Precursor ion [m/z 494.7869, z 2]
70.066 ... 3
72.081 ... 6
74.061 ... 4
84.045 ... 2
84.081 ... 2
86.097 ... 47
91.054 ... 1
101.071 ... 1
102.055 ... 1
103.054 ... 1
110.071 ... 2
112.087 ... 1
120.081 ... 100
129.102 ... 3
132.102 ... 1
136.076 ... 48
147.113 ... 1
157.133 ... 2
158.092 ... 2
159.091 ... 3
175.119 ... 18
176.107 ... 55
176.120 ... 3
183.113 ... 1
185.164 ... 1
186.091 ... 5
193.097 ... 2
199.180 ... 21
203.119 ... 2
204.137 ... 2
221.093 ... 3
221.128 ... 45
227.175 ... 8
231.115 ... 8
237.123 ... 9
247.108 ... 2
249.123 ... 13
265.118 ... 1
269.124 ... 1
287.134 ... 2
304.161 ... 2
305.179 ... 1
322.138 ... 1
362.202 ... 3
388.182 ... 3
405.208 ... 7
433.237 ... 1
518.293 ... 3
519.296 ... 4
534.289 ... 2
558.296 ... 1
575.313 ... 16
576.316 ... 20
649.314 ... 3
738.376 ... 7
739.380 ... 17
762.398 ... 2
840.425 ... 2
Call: LLLDTAGTGK
Probability: 0.95
Intensity explained: 19% | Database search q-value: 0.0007 | From protein: Putative nucleoside-diphosphate-sugar epimerase (FTRO_0020370, A0A3F3H8P5) | Protein positions: 158-167 | Protein's organism: Fructobacillus tropaeoli | Measured neutral mass: 987.559 Da | Peptide ends: one end was not made by the enzyme | Residues whose order the peaks leave open: none
Explained peaks: 86.10 immonium L/I, 199.18 a2, 227.18 b2, 74.06 immonium T, 129.10 y1-H2O, 649.31 y7, 362.20 y4, 762.40 y8, 534.29 y6, 84.08 immonium K-NH3, 204.14 y2, 433.24 y5, 147.11 y1, 305.18 y3

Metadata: The sample was taken from Fructobacillus tropaeoli. enzyme=trypsin. Fragmentation was carried out by HCD, with Q Exactive HF as the instrument.